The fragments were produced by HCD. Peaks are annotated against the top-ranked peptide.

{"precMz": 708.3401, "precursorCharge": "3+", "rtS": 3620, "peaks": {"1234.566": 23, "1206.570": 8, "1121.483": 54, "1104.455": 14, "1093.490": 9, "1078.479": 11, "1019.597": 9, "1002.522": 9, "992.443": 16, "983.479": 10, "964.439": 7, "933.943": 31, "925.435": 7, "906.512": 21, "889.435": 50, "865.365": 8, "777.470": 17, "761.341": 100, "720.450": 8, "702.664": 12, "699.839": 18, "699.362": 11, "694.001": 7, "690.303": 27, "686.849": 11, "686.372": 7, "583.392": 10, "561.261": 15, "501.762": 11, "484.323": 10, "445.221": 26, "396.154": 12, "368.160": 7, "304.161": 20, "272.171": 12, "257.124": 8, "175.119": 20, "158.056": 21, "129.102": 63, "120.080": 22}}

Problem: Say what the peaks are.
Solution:
120.08 F immonium
158.06 b1
175.12 y1
257.12 b2
304.16 y2
445.22 y7++
501.76 y8++
561.26 y4
690.30 y5
702.66 prec-NH3+++
761.34 y6
889.44 y7
925.44 y15-NH3++
933.94 y15++
983.48 y16++
992.44 b8
1002.52 y8
1093.49 a9
1104.46 b9-NH3
1121.48 b9
1206.57 a10
1234.57 b10

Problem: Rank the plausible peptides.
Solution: (+43.01)-NVSSRFEEEIKAEQEER [99%]

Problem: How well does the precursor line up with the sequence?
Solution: theoretical_mz=708.3382; error=+2.7 ppm.

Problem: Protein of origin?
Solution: EF-hand domain-containing protein D2 (EFHD2, Q96C19), residues 202 to 218.

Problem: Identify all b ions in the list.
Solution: b1, b2, b8, b9 and b10.

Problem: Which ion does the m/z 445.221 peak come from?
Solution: Identity of m/z 445.221: y7++ - the last 7 residues (KAEQEER), charge 2+.